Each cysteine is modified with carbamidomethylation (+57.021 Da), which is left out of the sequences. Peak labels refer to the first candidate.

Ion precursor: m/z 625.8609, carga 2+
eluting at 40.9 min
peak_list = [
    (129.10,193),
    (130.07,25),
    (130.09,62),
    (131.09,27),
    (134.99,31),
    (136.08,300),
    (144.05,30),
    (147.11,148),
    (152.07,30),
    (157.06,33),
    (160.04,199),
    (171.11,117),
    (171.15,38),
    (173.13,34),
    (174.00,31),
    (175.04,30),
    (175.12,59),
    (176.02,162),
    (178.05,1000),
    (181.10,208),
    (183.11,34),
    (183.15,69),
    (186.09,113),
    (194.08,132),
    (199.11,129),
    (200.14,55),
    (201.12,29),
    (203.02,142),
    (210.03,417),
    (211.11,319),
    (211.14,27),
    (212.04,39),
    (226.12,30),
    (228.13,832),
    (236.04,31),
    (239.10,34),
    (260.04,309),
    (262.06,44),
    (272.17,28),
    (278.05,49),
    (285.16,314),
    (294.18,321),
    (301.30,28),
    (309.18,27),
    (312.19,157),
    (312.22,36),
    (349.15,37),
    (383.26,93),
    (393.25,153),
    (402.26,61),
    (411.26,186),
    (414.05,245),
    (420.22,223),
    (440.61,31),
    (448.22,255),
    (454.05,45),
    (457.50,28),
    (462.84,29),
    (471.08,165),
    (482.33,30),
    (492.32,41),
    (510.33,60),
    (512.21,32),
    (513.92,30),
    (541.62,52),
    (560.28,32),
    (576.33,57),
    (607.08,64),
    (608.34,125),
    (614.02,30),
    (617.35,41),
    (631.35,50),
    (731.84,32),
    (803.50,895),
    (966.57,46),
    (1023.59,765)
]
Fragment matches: 129.10 (y(1)-H2O) | 130.09 (y(1)-NH3) | 136.08 (immonium Y) | 147.11 (y(1)) | 171.11 (int(PT-CO)) | 181.10 (int(PT-H2O)) | 186.09 (int(QG)) | 199.11 (int(PT)) | 200.14 (a(2)) | 211.11 (b(2)-NH3) | 228.13 (b(2)) | 285.16 (b(3)) | 294.18 (y(2)) | 312.19 (int(PTL)) | 349.15 (int(QGY)) | 393.25 (y(3)) | 402.26 (y(7) 2+) | 411.26 (int(PTLV)) | 420.22 (a(4)) | 448.22 (b(4)) | 492.32 (y(4)) | 510.33 (int(PTLVV)) | 576.33 (y(10) 2+) | 617.35 (prec-NH3 2+) | 803.50 (y(7)) | 966.57 (y(8)) | 1023.59 (y(9))
Sequences that fit:
* VQGYPTLVVFK - high, 99%
Mods: none; Precursor mass error: +0.1 ppm; Matched intensity: 58%; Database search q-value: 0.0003; Protein: Protein disulfide-isomerase 2 (pdi2, Q54EN4); Order not fixed by the main ion series: P5-L7

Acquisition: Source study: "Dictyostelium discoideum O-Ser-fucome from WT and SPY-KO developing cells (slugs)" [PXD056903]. Species: Dictyostelium discoideum. Experimental condition: strain: AX3; genotype: wild type; treatment: immunoprecipitation with anti-O-Ser-fucose antibody; extract: anti-FOS immunoprecipitate. Digestion enzyme: trypsin. Run on Q Exactive Plus, fragmented with HCD.